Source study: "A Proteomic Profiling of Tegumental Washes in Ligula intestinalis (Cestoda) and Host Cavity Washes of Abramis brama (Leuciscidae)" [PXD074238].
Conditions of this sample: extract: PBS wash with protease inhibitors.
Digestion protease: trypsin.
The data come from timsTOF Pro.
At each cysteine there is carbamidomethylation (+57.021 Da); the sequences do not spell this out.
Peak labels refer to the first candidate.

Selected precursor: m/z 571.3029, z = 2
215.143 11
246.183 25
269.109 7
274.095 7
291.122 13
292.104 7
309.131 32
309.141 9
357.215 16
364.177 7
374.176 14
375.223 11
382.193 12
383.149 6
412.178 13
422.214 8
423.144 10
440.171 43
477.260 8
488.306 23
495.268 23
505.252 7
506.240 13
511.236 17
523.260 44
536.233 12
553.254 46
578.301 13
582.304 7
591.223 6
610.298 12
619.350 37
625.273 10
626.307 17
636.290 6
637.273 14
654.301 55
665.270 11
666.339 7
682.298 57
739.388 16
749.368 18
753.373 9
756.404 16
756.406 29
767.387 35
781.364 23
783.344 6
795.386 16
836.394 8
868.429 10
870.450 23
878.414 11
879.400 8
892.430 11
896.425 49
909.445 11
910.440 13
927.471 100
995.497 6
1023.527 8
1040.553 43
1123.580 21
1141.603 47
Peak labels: y8 927.471; b6 654.301; b8 896.425; precursor 1141.603; b5 523.260; internal GNHM 440.171; y9 1040.553; y5 619.350; b7 767.387; internal GNH 309.131; y6 756.406; y2 246.183; a5 495.268; y7 870.450; y4 488.306; b7-H2O 749.368; a6 626.307; internal HMIE 511.236; y6-NH3 739.388; y3-H2O 357.215; b6-NH3 637.273; internal MIE 374.176; b5-NH3 506.240; y8-NH3 910.440; internal HMI 382.193; y3 375.223; b8-H2O 878.414; a8 868.429; internal LGNH 422.214; b8-NH3 879.400; y9-NH3 1023.527; b5-H2O 505.252; internal HM 269.109; b6-H2O 636.290; internal NHM 383.149; b9 995.497
ID: TLGNHMIEVK (confidence 99%)
Calculated monoisotopic mass: 1140.5961 Da; Error: -4.3 ppm; Share of listed intensity explained: 69%; Neutral mass: 1140.591 Da